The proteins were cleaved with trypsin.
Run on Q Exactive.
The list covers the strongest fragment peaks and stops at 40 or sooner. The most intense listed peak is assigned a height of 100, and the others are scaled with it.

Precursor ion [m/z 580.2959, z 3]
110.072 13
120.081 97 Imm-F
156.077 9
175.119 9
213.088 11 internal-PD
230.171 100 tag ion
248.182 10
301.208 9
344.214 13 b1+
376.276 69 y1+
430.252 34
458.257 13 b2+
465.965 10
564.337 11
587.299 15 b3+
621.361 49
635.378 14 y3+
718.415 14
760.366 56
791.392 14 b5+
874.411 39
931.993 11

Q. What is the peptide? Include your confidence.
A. [+229.1629]-NNEFGTPDVC[+57.0215]K[+229.1629] (confidence 99%)